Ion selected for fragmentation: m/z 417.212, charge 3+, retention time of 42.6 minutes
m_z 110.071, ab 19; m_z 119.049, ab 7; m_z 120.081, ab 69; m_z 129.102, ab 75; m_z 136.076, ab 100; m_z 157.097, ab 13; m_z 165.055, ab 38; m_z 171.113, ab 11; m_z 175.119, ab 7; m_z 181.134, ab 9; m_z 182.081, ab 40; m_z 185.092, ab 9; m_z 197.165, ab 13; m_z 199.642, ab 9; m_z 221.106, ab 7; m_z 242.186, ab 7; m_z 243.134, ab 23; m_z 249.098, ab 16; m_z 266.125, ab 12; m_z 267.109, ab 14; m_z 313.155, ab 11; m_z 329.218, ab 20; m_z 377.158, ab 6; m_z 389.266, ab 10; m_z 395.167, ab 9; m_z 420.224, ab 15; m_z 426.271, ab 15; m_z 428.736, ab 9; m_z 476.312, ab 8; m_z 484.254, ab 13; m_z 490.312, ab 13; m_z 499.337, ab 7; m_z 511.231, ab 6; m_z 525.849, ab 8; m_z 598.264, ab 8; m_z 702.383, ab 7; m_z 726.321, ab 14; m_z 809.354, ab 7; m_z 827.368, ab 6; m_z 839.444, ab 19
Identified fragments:
m/z 136.076: immonium Y
m/z 120.081: immonium F
m/z 182.081: y1
m/z 329.218: b3
m/z 110.071: immonium H
m/z 839.444: b7
m/z 249.098: int EH-H2O
m/z 426.271: b4
m/z 420.224: b7++
m/z 267.109: int EH
m/z 157.097: int SP-CO
m/z 484.254: b8++
m/z 266.125: int HQ
m/z 185.092: int SP
m/z 395.167: int EHQ
m/z 702.383: b6
m/z 242.186: b2
m/z 511.231: int PFEH
m/z 377.158: int EHQ-H2O
Interpretation: KISPFEHQTY
Confidence in the match: 99%
Formula: C58H84N14O17; Theoretical neutral mass: 1248.6139 Da; Intensity explained: 58%; Cleavages seen: 7 of 9; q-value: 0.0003; Measured neutral mass: 1248.614 Da; Residues the ladder does not order: K1-I2, F5-E6

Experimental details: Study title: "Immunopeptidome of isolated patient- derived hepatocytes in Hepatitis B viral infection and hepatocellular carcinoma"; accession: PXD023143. Organism: Homo sapiens. Experimental condition: extract: HLA-I bound peptides (immunoprecipitation). No protease digestion was performed before the peptides were measured. The mass spectrometer used was Orbitrap Fusion Lumos, with HCD as the fragmentation method.